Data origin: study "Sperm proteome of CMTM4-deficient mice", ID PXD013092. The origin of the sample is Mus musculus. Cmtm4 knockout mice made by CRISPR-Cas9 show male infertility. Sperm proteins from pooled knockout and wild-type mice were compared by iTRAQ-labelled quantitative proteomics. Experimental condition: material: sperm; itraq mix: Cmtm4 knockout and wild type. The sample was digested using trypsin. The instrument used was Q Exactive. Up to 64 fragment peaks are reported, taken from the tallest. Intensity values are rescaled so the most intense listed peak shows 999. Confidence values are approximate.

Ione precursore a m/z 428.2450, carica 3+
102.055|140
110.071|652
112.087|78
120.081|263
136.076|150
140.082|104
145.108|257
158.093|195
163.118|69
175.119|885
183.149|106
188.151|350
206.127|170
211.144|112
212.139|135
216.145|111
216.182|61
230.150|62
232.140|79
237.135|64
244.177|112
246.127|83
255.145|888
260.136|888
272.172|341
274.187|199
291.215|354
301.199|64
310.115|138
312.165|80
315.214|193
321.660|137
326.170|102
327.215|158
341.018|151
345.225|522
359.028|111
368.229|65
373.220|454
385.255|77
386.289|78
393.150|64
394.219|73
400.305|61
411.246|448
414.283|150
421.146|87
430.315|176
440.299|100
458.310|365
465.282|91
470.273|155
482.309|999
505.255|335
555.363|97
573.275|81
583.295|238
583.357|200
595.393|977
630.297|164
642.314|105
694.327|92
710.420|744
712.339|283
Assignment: [+144.1021]-VTLLEGDHVR - 99%
Calculated monoisotopic mass: 1281.7163 Da; Error: -2.4 ppm; Backbone bonds with an ion: 8 of 9; Species: Mus musculus; Observed mass: 1281.713 Da
Fragment assignments: 102.055 is Imm-E, 110.071 is Imm-H, 112.087 is Imm-R-NH3, 145.108 is cleaved tag, 158.093 is y1-NH3, 175.119 is y1, 206.127 is y3(2+), 216.182 is a1, 244.177 is b1, 274.187 is y2, 310.115 is GDH internal, 327.215 is b2-H2O, 345.225 is b2, 394.219 is y3-NH3, 411.246 is y3, 430.315 is a3, 440.299 is b3-H2O, 458.310 is b3, 583.295 is y5, 694.327 is y6-H2O, 712.339 is y6